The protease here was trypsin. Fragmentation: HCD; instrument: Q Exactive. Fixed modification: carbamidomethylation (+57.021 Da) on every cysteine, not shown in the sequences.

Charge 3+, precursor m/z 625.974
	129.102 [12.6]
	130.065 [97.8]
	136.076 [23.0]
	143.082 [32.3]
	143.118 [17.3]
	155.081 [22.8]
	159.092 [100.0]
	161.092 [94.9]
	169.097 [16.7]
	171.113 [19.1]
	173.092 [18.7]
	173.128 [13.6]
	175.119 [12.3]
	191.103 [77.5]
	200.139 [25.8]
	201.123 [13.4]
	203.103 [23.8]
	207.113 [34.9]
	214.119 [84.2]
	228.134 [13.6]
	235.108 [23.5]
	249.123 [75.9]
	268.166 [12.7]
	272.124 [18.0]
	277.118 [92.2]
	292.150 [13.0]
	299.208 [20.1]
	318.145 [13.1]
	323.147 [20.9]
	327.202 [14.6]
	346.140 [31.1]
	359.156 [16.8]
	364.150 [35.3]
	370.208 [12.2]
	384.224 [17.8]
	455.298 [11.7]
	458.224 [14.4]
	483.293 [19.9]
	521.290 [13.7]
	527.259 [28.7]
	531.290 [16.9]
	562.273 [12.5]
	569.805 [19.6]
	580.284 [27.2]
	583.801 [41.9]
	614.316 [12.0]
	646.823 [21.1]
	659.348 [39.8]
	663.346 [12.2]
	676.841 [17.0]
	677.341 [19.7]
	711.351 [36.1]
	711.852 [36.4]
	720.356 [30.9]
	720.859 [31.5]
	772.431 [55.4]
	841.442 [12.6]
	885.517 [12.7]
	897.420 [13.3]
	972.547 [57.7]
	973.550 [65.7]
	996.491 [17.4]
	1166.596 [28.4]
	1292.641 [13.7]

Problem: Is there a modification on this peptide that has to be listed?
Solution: No reportable modification.

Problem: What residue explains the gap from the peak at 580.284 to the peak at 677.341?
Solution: With a residue mass of 97.053, proline (P) matches the gap of 97.057.

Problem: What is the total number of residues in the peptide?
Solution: It contains 17 residues.

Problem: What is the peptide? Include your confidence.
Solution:
1. NAHKEPGYVGLWSFEAA, probability 0.99

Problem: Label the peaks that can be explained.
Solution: 159.092: immonium W | 161.092: y2 | 583.801: b11^2 | 711.852: b13-18^2+i | 711.351: b13-18^2 | 364.150: int(SFE) | 143.082: y2-18 | 720.859: b13^2+i | 346.140: int(SFE-18) | 720.356: b13^2 | 527.259: b10^2 | 1166.596: b11 | 580.284: b5 | 136.076: immonium Y | 323.147: b3 | 677.341: b6 | 272.124: y3-18 | 996.491: b9 | 676.841: b12^2 | 897.420: b8 | 318.145: int(PGY) | 562.273: b5-18

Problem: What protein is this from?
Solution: DUF1911 domain-containing protein (Cthe_1196, A3DEP9, Acetivibrio thermocellus), residues 203 to 219; number of other genes with the same peptide: 2.

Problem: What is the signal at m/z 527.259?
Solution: Assignment for m/z 527.259: b10^2, i.e. the first 10 residues (NAHKEPGYVG), charge 2+.

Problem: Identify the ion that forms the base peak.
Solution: The signal at m/z 159.092 is annotated immonium W: the immonium ion of tryptophan.